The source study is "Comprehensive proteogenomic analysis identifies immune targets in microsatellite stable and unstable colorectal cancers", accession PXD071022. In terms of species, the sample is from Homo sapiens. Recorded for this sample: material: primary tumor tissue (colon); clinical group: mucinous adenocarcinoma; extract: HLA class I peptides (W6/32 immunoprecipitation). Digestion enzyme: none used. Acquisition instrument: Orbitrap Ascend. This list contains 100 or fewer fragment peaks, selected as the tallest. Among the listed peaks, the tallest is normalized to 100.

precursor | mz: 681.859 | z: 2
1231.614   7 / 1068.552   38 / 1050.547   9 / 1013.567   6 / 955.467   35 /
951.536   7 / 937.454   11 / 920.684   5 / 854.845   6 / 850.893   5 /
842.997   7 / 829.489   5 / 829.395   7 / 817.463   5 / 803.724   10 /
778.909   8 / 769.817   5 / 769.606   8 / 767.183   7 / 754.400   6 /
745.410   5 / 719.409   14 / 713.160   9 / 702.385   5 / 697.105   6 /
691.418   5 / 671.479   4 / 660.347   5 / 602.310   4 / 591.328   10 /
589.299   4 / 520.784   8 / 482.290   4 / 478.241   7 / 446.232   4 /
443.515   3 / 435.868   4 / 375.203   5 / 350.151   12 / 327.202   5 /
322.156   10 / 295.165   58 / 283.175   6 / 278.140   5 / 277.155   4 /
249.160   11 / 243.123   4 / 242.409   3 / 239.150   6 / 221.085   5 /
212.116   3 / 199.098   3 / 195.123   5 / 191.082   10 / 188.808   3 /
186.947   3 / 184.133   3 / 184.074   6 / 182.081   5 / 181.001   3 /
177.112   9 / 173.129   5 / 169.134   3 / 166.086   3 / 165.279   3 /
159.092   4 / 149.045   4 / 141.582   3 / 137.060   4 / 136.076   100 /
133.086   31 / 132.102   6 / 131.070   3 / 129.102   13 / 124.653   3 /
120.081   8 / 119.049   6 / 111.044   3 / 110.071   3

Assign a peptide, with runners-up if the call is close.
* YWKIYNSIYI [0.99]

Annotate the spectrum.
{"132.102": "y1", "295.165": "y2", "1013.567": "y8", "350.151": "b2", "478.241": "b3", "591.328": "b4", "955.467": "b7", "1068.552": "b8", "1231.614": "b9", "277.155": "y2-H2O", "937.454": "b7-H2O", "1050.547": "b8-H2O", "322.156": "a2", "136.076": "imm. Y", "159.092": "imm. W"}

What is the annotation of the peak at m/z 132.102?
Identity of m/z 132.102: y1 - the last residue (I), charge 1+.

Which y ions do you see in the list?
y1, y2 and y8.